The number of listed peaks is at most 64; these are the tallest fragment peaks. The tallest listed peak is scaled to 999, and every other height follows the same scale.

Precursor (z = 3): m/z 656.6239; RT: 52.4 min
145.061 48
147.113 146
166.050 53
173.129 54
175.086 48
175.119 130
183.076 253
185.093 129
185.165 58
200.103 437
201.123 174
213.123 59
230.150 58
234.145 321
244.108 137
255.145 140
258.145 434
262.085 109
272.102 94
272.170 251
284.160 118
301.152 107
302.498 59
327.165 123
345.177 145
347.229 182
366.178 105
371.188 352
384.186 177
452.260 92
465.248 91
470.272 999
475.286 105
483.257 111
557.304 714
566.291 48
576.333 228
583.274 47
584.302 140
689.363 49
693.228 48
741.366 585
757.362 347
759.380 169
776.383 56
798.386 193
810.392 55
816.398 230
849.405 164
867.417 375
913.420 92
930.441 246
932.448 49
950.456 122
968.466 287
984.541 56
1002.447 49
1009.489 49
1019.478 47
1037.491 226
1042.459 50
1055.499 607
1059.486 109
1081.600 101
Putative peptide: AQTTVTC(cam)M(ox)ENGW(ox)SPTPR, 90%
Chemical formula: C80H126N24O30S2 | Theoretical neutral mass: 1966.8513 Da | Share of listed intensity explained: 53% | Cleavages seen: 10 of 16 | Taxon: Homo sapiens
Annotated peaks: y4 470.272, y5 557.304, y6-18 741.366, b2 200.103, y6-18^2 371.188, b2-17 183.076, y2 272.170, y8 930.441, y7 816.398, y7-18 798.386, b4-18 384.186, int(TV) 201.123, y6 759.380, y2-17 255.145, b6-18 584.302, y1 175.119, int(SP) 185.093, b5-18 483.257, int(TC(cam)) 262.085, y9 1059.486, b3 301.152, y8-17 913.420, y4-18 452.260, int(TV-28) 173.129, y9-17 1042.459

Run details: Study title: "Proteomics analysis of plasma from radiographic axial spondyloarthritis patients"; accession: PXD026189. Sample species: Homo sapiens. Recorded for this sample: material: depleted plasma; treatment: adalimumab; clinical group: axial spondyloarthritis, responder. Proteolytic enzyme: trypsin. Spectra from Q Exactive HF.